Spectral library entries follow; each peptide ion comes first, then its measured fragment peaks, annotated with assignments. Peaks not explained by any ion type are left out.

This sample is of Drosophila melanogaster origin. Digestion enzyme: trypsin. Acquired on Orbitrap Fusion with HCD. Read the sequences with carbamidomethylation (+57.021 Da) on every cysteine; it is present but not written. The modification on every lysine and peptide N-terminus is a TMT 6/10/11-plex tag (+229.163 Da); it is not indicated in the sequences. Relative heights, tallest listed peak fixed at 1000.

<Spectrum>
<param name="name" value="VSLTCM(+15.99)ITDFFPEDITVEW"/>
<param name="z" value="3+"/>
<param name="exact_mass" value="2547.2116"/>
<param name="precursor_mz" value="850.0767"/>
<mz>120.08 133.04 159.09 205.10 230.17 312.15 316.13 329.24 330.17 342.13 416.27 455.21 489.20 529.36 556.26 612.39 630.40 762.44 790.43 873.47 937.47 1022.55 1050.55 1202.63 1266.63</mz>
<intensity>755 230 229 397 213 217 508 85 111 1000 145 215 105 223 105 130 541 102 507 111 376 87 132 165 162</intensity>
<ion>"imm(F)" "imm(C(cam))" "imm(W)" "y1" "tag ion" "int. ITD-H2O" "y2-H2O" "b1" "int. ITD" "int. PED" "b2" "int. PEDI" "int. FPED" "b3" "int. PEDIT" "b4-H2O" "b4" "a5" "b5" "b6-CH4SO" "b6" "a7" "b7" "b9-CH4SO" "b9"</ion>
</Spectrum>
Estimated confidence: confident

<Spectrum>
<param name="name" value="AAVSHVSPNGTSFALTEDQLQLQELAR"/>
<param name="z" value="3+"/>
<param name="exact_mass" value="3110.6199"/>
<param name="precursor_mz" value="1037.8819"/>
<mz>110.07 120.08 175.12 212.10 230.17 246.16 269.12 301.21 339.20 348.21 356.16 359.24 371.19 372.24 397.74 432.25 441.26 443.32 471.31 488.28 489.78 540.33 558.34 575.31 616.34 616.83 625.84 660.35 660.85 667.41 669.35 669.86 677.39 695.40 729.43 733.88 742.89 766.48 769.90 778.40 794.47 840.46 857.48 863.49 881.50 970.57 1081.60 1098.62 1213.65 1342.69 1443.74 1556.83 1627.86 1774.94</mz>
<intensity>468 88 261 204 193 96 115 122 112 667 81 138 76 193 185 187 411 93 354 126 87 171 815 195 195 188 93 241 248 305 109 109 179 1000 230 241 132 138 77 191 824 76 253 181 723 200 108 426 365 286 459 289 219 136</intensity>
<ion>"imm(H)" "imm(F)" "y1" "int. PN" "tag ion" "y2" "int. PNG" "b1" "b5-H2O++" "b5++" "int. SPNG" "y3" "int. LQE" "b2" "b6++" "b7-H2O++" "b7++" "a3" "b3" "y4" "b8++" "b4-H2O" "b4" "b10++" "y5" "b11-H2O++" "b11++" "b12-H2O++" "b12-H2O++ isotope" "a5" "b12++" "b12++ isotope" "b5-H2O" "b5" "y6" "b13-H2O++" "b13++" "a6" "b14-NH3++" "b14++" "b6" "y7-NH3" "y7" "b7-H2O" "b7" "y8" "y9-NH3" "y9" "y10" "y11" "y12" "y13" "y14" "y15"</ion>
</Spectrum>
Estimated confidence: confident

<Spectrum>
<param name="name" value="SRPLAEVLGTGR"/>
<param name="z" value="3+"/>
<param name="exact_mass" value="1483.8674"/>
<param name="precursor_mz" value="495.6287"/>
<mz>112.09 158.09 159.08 175.12 215.11 230.17 232.14 237.16 277.17 373.18 390.21 442.26 456.28 486.27 491.80 503.29 548.34 576.85 602.36 627.37 666.41 731.40 737.45 802.44 866.50 915.53 982.58 1012.58</mz>
<intensity>414 428 154 486 189 821 174 270 267 176 901 708 1000 141 555 968 305 461 610 148 281 383 171 414 414 157 171 463</intensity>
<ion>"imm(R-NH3)" "y1-NH3" "int. GT" "y1" "y2-NH3" "tag ion" "y2" "b2++" "b3-NH3++" "y4-NH3" "y4" "b6++" "b2-NH3" "y5-NH3" "b7++" "y5" "b8++" "b9++" "y6" "b10++" "b4-NH3" "y7" "b5-NH3" "y8" "b6-NH3" "y9" "b7" "y10"</ion>
</Spectrum>
Estimated confidence: confident

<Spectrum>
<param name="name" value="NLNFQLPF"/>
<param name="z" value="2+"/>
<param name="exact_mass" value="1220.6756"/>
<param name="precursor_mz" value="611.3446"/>
<mz>120.08 230.17 263.14 344.21 457.30 571.34 690.42 718.41 818.47 846.47</mz>
<intensity>519 200 1000 173 282 893 216 479 161 549</intensity>
<ion>"imm(F)" "tag ion" "y2" "b1" "b2" "b3" "a4" "b4" "a5" "b5"</ion>
</Spectrum>
Estimated confidence: confident